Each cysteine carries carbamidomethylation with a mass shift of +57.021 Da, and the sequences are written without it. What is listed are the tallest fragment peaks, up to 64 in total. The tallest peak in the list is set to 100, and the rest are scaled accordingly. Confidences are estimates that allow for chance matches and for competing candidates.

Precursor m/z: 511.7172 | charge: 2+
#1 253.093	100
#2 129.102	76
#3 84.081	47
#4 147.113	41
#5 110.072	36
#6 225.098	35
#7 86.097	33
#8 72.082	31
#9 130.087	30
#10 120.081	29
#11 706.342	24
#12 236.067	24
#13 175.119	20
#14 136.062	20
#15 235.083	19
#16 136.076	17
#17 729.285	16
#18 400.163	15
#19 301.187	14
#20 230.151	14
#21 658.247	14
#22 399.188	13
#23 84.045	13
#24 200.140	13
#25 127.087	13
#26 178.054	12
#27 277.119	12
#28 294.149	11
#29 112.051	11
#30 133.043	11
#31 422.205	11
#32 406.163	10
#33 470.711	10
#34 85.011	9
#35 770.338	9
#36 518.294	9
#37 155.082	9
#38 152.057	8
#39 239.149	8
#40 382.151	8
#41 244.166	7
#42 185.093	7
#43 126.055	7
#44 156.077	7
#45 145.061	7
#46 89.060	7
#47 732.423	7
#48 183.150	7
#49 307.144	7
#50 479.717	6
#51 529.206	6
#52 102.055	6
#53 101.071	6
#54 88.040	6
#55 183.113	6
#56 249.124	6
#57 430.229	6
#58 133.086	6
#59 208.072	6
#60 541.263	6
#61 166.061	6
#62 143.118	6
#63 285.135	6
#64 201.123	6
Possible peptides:
  DHFEEAM[Oxidation]K (secure, 99%)
Mods: oxidation on M7; Theoretical neutral mass: 1021.4175 Da; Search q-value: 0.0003; Neutral mass: 1021.420 Da; Order taken from the database: D1-H2
Interpreted peaks:
- Imm-E-18, 84.045
- Imm-K-17, 84.081
- a1, 88.040
- Imm-E, 102.055
- Imm-H, 110.072
- Imm-F, 120.081
- y1-18, 129.102
- y1-17, 130.087
- y1, 147.113
- a2, 225.098
- y2-64, 230.151
- b2-18, 235.083
- b2, 253.093
- y2-17, 277.119
- y2, 294.149
- y3-64, 301.187
- b3-18, 382.151
- b3, 400.163
- int. FEE, 406.163
- y4-64, 430.229
- parent-64^2, 479.717
- b4, 529.206
- b5, 658.247
- y6-64, 706.342
- b6, 729.285
- y6, 770.338

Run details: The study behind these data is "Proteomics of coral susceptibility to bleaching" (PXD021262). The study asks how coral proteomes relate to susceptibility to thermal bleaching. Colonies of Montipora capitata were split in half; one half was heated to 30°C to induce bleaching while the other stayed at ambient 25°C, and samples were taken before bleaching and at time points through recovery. Conditions of this sample: organism: Montipora capitata; material: coral tissue and skeletal matrix. Proteolytic enzyme: trypsin. The measurements used Q Exactive as the mass spectrometer and HCD for fragmentation.